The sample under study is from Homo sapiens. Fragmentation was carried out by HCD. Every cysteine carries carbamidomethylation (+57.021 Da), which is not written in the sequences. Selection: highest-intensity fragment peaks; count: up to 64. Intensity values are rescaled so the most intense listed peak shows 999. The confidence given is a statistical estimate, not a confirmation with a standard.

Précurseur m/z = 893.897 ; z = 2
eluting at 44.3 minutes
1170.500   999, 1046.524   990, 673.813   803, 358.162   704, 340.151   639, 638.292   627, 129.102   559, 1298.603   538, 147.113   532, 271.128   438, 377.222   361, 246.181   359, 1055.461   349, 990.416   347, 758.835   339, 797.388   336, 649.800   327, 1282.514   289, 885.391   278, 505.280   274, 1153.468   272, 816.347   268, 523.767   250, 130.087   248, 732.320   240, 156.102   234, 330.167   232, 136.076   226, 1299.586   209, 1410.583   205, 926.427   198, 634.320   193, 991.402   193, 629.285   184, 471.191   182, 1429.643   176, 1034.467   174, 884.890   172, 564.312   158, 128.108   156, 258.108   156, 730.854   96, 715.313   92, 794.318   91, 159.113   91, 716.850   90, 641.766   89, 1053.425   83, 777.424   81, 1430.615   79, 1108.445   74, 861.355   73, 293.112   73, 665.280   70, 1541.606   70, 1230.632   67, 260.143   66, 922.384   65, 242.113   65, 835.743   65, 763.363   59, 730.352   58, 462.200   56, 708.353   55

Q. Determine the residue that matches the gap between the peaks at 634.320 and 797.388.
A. Peak-to-peak difference 163.068; matches tyrosine (Y), residue mass 163.063.

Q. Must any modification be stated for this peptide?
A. Yes. Modification entry: acetylation on the N-terminus.

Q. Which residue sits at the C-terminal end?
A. Lysine (K).

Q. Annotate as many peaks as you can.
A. 147.11 y(1) +K; 246.18 y(2) +V; 377.22 y(3) +M; 505.28 y(4) +Q; 634.32 y(5) +E; 797.39 y(6) +Y; 926.43 y(7) +E; 1055.46 y(8) +E; 1170.50 y(9) +D; 1298.60 y(10) +K; 649.80 y(10)^2+; 1429.64 y(11) +M; 715.31 y(11)^2+; 758.84 y(12)^2+ +S; 816.35 y(13)^2+ +D; 156.10 b(1) +(ac)-L; 271.13 b(2) +D; 358.16 b(3) +S; 732.32 b(6) +MKD; 861.36 b(7) +E; 990.42 b(8) +E; 1153.47 b(9) +Y; 1282.51 b(10) +E; 641.77 b(10)^2+; 1410.58 b(11) +Q; 1541.61 b(12) +M; 129.10 y(1)-H2O; 130.09 y(1)-NH3; 340.15 b(3)-H2O; 471.19 b(4)-H2O; 128.11 a(1); 330.17 a(3); 884.89 precursor-H2O^2+; 885.39 precursor-NH3^2+; 258.11 internal EQ; 260.14 internal MK; 293.11 internal EY; 462.20 internal DSMK; 136.08 imm Y

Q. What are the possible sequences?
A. (ac)-LDSMKDEEYEQMVK (confidence 0.99)

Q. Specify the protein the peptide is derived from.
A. NF-kappa-B inhibitor alpha (NFKBIA, P25963), residues 34 to 47.

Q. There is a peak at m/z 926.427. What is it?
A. The signal at m/z 926.427 is annotated y(7): the last 7 residues (EYEQMVK), charge 1+.

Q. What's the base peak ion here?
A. Identity of m/z 1170.500: y(9) - the last 9 residues (DEEYEQMVK), charge 1+.